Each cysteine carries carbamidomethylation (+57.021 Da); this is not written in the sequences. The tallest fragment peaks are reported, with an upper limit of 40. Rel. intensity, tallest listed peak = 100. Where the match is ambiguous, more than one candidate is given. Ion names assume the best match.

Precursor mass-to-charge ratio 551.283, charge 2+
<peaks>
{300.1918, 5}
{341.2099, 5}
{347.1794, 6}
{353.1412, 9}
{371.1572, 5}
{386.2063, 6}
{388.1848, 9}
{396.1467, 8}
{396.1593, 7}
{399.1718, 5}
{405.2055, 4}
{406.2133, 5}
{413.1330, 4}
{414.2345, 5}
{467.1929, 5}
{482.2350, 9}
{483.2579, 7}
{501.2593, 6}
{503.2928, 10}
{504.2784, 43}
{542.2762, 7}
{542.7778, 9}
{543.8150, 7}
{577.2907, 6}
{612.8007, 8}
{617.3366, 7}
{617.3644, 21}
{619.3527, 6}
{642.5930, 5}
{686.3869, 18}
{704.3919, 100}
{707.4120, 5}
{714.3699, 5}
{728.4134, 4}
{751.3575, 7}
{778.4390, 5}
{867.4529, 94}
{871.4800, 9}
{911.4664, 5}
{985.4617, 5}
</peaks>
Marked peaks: 405.2055 = y4; 504.2784 = y5; 617.3644 = y6; 704.3919 = y7; 867.4529 = y8; 388.1848 = y4-NH3; 686.3869 = y7-H2O; 467.1929 = b4-H2O; 542.2762 = precursor-H2O^2; 542.7778 = precursor-NH3^2; 300.1918 = internal SLV; 414.2345 = internal SLVN
Proposed peptide: AYYSLVNSGK (prob. 99%)
PTMs: none
Bond coverage: 5 of 9
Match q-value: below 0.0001
Stretches of unproven order: A1-Y2, N7-K10

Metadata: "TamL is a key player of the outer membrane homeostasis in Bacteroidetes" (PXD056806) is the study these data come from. The sample material stems from Flavobacterium johnsoniae. The digest was prepared with trypsin. Spectrometer: timsTOF Pro.